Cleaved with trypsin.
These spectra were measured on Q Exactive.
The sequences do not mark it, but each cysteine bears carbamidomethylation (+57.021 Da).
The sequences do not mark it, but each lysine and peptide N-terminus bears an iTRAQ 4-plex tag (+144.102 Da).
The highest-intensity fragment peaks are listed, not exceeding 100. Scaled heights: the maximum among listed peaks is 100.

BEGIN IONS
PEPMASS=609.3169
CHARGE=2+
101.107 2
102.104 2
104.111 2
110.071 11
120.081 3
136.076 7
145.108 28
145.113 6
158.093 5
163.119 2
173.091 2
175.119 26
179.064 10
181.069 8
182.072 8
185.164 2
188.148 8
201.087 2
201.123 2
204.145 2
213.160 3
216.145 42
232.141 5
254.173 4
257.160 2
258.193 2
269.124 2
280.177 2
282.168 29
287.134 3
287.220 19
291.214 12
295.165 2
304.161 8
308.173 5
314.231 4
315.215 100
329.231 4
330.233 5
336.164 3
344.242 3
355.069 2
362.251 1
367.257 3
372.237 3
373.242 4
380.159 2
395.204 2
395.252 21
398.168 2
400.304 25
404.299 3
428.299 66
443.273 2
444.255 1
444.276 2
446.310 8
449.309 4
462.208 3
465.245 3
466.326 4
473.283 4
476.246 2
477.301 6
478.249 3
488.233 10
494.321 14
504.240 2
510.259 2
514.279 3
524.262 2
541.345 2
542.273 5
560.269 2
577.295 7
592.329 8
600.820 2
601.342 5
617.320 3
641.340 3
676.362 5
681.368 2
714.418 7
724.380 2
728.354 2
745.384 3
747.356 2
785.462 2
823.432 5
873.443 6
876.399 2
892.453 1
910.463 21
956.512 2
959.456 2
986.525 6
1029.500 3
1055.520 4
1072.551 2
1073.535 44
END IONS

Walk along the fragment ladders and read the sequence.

The neutral mass calculated from the precursor m/z 609.3169 and charge 2+ is 1216.619 Da.

Reading the y ions from the C-terminus, with water plus a proton (19.018) as the start:
y1 175.119: +156.101 = R
y2 304.161: +129.042 = E
y4 476.246: +172.085 = tentatively A + T, order unknown
y5 577.295: +101.049 = T
y6 676.362: +99.067 = V
y7 823.432: +147.070 = F
y8 910.463: +87.031 = S
MH+ minus the last y ion: 307.16 = Y with the terminal +144.10

In the b series, reading runs from the N-terminus and begins at a proton (1.007):
b1 308.173: +307.166 = Y with the terminal +144.10
b2 395.204: +87.031 = S
b3 542.273: +147.069 = F
b4 641.340: +99.067 = V

Putting the steps together: YSFVT<172.085>ER. This is not a full sequence.

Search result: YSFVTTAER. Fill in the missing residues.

TA weighs 172.085, for the gap of 172.085.
The peptide's calculated mass is 1216.621 Da.

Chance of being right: 0.99
Fragment assignments:
y1+ 175.119
y2+ 304.161
y4+ 476.246
y5+ 577.295
y6+ 676.362
y7+ 823.432
y8+ 910.463
b1+ 308.173
b2+ 395.204
b3+ 542.273
b4+ 641.340
y1-NH3+ 158.093
y2-NH3+ 287.134
y5-NH3+ 560.269
y8-H2O+ 892.453
b3-H2O+ 524.262
b5-H2O+ 724.380
a1+ 280.177
a3+ 514.279
immonium F 120.081
immonium Y 136.076
intact tag 145.108